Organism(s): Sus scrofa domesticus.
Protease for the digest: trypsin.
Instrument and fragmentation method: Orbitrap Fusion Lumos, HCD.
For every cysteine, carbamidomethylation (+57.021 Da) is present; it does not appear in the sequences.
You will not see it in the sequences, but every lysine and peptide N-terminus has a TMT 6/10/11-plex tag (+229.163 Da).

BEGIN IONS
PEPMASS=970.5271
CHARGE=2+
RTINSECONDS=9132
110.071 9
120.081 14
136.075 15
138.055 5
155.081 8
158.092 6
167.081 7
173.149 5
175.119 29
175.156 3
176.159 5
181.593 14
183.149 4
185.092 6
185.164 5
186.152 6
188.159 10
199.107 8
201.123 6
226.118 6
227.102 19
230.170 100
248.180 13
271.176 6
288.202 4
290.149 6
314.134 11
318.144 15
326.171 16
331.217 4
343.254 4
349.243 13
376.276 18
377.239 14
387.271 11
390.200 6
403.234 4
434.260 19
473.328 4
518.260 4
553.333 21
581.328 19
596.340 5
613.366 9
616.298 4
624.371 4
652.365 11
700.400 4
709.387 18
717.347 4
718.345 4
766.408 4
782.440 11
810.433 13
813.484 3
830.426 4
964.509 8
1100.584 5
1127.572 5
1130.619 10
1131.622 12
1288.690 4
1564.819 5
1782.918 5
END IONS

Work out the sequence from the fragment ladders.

Charge 2+ and m/z 970.5271 put the neutral mass of the precursor at 1939.040 Da.

The y ladder begins at 19.018 (water plus a proton) and is read from the C-terminus:
y1 175.119: +156.101 = R
y2 288.202: +113.083 = L/I
y3 387.271: +99.069 = V
y5 613.366: +226.095 = a gap (could be E + P, in either order)
y6 700.400: +87.034 = S
y7 813.484: +113.084 = L/I
y(n) 1130.619: +317.135 = a gap (could be M + W, in either order)
y(n) 1288.690: +158.071 = a gap (could be A + S, or G + T, in either order)
Intact peptide (MH+) less the final y ion: 651.36 = an unassigned stretch

b ions in order from the N-terminus, measured from a proton (1.007):
b1 377.239: +376.232 = F with the terminal +229.16
b2 434.260: +57.021 = G
b3 581.328: +147.068 = F
b4 652.365: +71.037 = A
b5 709.387: +57.022 = G
b6 810.433: +101.046 = T
b8 964.509: +154.076 = a gap (could be G + P, in either order)
b9 1127.572: +163.063 = Y

From these steps alone: FGFAGT<gap 154.076>YLS<gap 226.095>VLR. I and L are not distinguished.

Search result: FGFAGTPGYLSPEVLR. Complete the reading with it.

PG weighs 154.074, for the gap of 154.076.
PE weighs 226.095, for the gap of 226.095.
Whole peptide: calculated 1939.041 Da, measured 1939.040.

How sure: 99%
Labelled peaks:
- 175.119: y1
- 288.202: y2
- 387.271: y3
- 613.366: y5
- 700.400: y6
- 813.484: y7
- 1130.619: y10
- 1288.690: y12
- 377.239: b1
- 434.260: b2
- 581.328: b3
- 652.365: b4
- 709.387: b5
- 810.433: b6
- 964.509: b8
- 1127.572: b9
- 158.092: y1-17
- 271.176: y2-17
- 596.340: y5-17
- 349.243: a1
- 553.333: a3
- 624.371: a4
- 782.440: a6
- 155.081: internal-PG
- 167.081: internal-SP-18
- 185.092: internal-SP
- 199.107: internal-TP
- 201.123: internal-LS
- 227.102: internal-PE
- 314.134: internal-SPE
- 318.144: internal-PGY
- 326.171: internal-PEV
- 518.260: internal-PGYLS
- 120.081: immonium F
- 136.075: immonium Y
- 230.170: intact tag
- 1131.622: y10 isotope